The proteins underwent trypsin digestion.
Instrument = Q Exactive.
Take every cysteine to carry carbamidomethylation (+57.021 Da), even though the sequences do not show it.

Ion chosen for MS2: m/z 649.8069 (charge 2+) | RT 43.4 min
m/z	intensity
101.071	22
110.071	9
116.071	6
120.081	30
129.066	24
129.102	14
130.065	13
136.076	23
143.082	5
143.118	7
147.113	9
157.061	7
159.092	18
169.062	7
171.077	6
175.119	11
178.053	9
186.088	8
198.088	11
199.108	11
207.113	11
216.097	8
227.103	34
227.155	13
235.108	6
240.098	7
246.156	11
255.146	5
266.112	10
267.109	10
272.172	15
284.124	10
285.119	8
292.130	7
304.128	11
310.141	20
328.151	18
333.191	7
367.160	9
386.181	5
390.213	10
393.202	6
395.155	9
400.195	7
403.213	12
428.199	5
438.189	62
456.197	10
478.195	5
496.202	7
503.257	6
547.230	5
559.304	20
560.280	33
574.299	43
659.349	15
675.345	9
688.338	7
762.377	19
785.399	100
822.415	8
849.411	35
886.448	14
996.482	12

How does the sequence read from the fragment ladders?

The precursor has m/z 649.8069 and charge 2+, which gives a neutral mass of 1297.599 Da.

y series | from C-terminus | start H2O + H+ (19.018):
y1 147.113: +128.095 = K
y2 333.191: +186.078 = W
y3 390.213: +57.022 = G
y5 574.299: +184.086 = a gap that fits P + S (order open)
y6 675.345: +101.046 = T
y7 762.377: +87.032 = S
y8 849.411: +87.034 = S
y9 996.482: +147.071 = F
Intact peptide (MH+) less the final y ion: 302.12 = residues left unassigned

In the b series, reading runs from the N-terminus and begins at a proton (1.007):
b? 129.066: +128.059 = a gap that fits Q, or A + G (order open)
b? 216.097: +87.031 = S

Across the two ladders, b 216.097 to the complement of y 996.482: 87.03 = S

What the steps support is [128.059]SSFSST[184.086]GWK; they leave the rest open.

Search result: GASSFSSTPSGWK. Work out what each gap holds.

- GA: calculated 128.059, observed 128.059
- PS: calculated 184.085, observed 184.086
Whole peptide: calculated 1297.594 Da, measured 1297.599.

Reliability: almost certain
Assigned peaks:
mz,ion
101.071,a2
120.081,F immonium
129.066,b2
129.102,y1-H2O
147.113,y1
159.092,W immonium
198.088,b3-H2O
216.097,b3
285.119,b4-H2O
333.191,y2
390.213,y3
574.299,y5
675.345,y6
762.377,y7
849.411,y8
996.482,y9
Another precursor seems to contribute: EGPETPEGVMPR, 2+, precursor 649.81. Ions: y1 175.119, y2 272.172, b3 284.124, y3 403.213, y5 559.304, y7 785.399, y8 886.448